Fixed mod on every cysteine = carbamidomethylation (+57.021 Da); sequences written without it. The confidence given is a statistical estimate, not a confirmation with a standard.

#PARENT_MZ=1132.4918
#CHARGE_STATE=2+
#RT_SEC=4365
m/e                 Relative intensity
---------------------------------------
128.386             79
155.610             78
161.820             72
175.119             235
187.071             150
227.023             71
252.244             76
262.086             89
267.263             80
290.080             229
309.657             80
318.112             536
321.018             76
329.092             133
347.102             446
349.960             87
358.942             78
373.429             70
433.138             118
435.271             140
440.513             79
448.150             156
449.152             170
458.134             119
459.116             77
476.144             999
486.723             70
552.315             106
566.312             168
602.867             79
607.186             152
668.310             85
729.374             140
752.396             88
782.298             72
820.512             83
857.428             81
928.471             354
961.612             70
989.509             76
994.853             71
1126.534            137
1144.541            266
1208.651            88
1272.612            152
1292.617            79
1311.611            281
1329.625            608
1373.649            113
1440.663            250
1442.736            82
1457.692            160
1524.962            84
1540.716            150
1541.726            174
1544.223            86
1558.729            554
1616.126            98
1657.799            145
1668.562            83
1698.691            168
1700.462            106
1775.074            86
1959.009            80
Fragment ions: y1 = 175.119 | internal GE = 187.071 | a2 = 262.086 | b2 = 290.080 | internal MGE = 318.112 | b3-H2O = 329.092 | b3 = 347.102 | y3 = 435.271 | a4 = 448.150 | internal MGEM = 449.152 | b4-H2O = 458.134 | b4 = 476.144 | y4 = 566.312 | b5 = 607.186 | y5 = 729.374 | y6 = 857.428 | y7 = 928.471 | y9-H2O = 1126.534 | y9 = 1144.541 | y10 = 1272.612 | y11-H2O = 1311.611 | y11 = 1329.625 | y12-NH3 = 1440.663 | y12 = 1457.692 | y13-H2O = 1540.716 | y13-H2O isotope = 1541.726 | y13 = 1558.729 | y14 = 1657.799
Likeliest peptide: [Carbamyl]-DMGEMVTQGQTDAQYMFLR (99%)
PTMs: carbamylation on the N-terminus
Theoretical neutral mass: 2262.9708 Da
Precursor mass error: -0.8 ppm
Matched intensity: 70%
Backbone bonds with an ion: 15 of 18
Order taken from the database: D1-M2, T11-D12, F17-L18

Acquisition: The sample was prepared from Homo sapiens. Experimental condition: clinical group: histologically normal; time: adult; material: CD4+ T cells; extract: basic reversed-phase peptide fractionation; method: basic reversed-phase fractionation, LTQ Orbitrap Elite; fraction: 10. Enzymatic digestion was performed using trypsin. Dissociation method: HCD.